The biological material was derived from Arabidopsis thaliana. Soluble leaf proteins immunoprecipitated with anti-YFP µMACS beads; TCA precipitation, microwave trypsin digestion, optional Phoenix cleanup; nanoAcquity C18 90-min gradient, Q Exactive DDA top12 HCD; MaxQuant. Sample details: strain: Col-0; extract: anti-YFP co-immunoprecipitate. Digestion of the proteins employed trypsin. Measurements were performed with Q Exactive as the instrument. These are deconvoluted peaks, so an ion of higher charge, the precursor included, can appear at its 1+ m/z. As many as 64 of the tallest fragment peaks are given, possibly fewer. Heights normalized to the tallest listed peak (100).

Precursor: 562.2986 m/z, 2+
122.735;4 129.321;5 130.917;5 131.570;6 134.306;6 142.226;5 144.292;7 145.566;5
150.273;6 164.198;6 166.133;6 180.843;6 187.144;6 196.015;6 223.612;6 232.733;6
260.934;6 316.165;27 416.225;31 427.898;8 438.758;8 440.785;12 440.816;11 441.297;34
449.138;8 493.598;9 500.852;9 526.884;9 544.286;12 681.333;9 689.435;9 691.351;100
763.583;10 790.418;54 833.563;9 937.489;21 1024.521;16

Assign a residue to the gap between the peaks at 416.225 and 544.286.
Between the peaks lies a gap of 128.061, matching glutamine (Q), for which the residue mass is 128.059.

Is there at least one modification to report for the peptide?
The answer is no.

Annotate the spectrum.
416.23 = y4, 544.29 = y5, 691.35 = y6, 790.42 = y7, 937.49 = y8, 1024.52 = y9, 316.17 = b3-H2O

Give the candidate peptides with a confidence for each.
VSFVFQPSGR
Reliability: 0.99

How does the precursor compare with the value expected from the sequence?
theoretical_mz=562.2984; error=+0.4 ppm.

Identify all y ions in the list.
y4, y5, y6, y7, y8 and y9.